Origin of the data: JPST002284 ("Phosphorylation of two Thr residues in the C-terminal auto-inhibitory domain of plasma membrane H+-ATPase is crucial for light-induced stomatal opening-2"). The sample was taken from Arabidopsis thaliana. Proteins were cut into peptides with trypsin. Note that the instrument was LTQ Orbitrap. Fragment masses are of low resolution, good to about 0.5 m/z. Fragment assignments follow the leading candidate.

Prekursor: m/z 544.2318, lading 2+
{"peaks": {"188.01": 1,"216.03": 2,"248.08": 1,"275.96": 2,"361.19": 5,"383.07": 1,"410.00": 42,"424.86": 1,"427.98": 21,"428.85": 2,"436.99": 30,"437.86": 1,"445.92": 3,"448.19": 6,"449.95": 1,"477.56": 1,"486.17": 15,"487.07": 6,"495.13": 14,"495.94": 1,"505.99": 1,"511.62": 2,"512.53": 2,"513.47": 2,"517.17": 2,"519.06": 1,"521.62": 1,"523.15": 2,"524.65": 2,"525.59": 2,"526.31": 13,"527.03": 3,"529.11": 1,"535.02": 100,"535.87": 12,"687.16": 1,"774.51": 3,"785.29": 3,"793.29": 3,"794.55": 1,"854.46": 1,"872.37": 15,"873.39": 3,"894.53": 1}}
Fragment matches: 361.19 y2; 448.19 y3; 785.29 y6; 872.37 y7; 436.99 y7++; 216.03 b2; 527.03 b5; 774.51 y7-H3PO4; 495.13 precursor-H3PO4++; 535.02 precursor-H2O++; 873.39 y7 13C
Sequence: NTSGS[Phospho]LSWR - 85%; NTS[Phospho]GSLSWR - 15%
The doubt is over which residue is modified.
PTMs: phosphorylation on S5 | Molecular formula: C42H67N14O18P | Monoisotopic mass: 1086.4495 Da | Explained intensity: 55% | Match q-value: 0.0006 | Neutral mass: 1086.449 Da | Residues the ladder does not order: N1-T2, G4-S5, W8-R9